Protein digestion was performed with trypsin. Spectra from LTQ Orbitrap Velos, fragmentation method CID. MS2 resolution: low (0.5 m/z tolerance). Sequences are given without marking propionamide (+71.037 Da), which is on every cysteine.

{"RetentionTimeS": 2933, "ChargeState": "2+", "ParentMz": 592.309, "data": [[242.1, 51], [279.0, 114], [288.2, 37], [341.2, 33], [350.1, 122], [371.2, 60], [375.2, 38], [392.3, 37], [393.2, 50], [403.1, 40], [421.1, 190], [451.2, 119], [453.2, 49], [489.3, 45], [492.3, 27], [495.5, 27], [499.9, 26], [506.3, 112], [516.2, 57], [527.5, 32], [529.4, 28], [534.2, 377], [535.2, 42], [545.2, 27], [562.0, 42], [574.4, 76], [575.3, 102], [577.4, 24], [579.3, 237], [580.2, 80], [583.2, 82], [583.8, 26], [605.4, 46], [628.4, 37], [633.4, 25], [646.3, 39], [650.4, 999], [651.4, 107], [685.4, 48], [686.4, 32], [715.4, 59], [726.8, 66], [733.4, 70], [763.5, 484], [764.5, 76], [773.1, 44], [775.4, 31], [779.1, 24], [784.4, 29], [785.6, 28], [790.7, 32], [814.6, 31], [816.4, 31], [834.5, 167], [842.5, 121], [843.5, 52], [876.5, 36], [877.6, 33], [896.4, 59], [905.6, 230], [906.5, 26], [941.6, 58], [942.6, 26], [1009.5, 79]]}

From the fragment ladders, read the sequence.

The precursor sits at m/z 592.309 with charge 2+, so the neutral mass is 1182.603 Da.

y-ion series, C-terminus onward, starting at 19.018 (water plus a proton):
y2 288.2: +269.2 = a mass that would fit L/I + R
y3 451.2: +163.0 = Y
y4 579.3: +128.1 = K/Q
y5 650.4: +71.1 = A
y6 763.5: +113.1 = L/I
y7 834.5: +71.0 = A
y8 905.6: +71.1 = A
Final y -> MH+: 278.0 = a mass that would fit D + Y, or F + M, or M + M(+15.99)

From a start of one proton (1.007), the b ions read from the N-terminal end:
b2 279.0: +278.0 = a mass that would fit D + Y, or F + M, or M + M(+15.99)
b3 350.1: +71.1 = A
b4 421.1: +71.0 = A
b5 534.2: +113.1 = L/I
b6 605.4: +71.2 = A
b7 733.4: +128.0 = K/Q
b8 896.4: +163.0 = Y
b9 1009.5: +113.1 = L/I
How far from the last b ion to MH+ minus water? 156.1 = R

Partial sequence: [278.0 Da]AALA(K/Q)YLR. L is written for L/I.

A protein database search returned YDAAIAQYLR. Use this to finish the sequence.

278.0 = YD (calculated 278.090)
The peptide's calculated mass is 1182.603 Da.

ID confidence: secure, 99%
Peak identities: [(650.4, "y5"), (763.5, "y6"), (534.2, "b5"), (579.3, "y4"), (905.6, "y8"), (421.1, "b4"), (834.5, "y7"), (350.1, "b3"), (451.2, "y3"), (279.0, "b2"), (506.3, "a5"), (651.4, "y5 M+1"), (583.2, "precursor-H2O^2"), (580.2, "y4 M+1"), (1009.5, "b9"), (764.5, "y6 M+1"), (733.4, "b7"), (715.4, "b7-H2O"), (896.4, "b8"), (516.2, "b5-H2O"), (393.2, "a4"), (605.4, "b6"), (535.2, "b5 M+1"), (403.1, "b4-H2O"), (288.2, "y2"), (816.4, "y7-H2O"), (906.5, "y8 M+1")]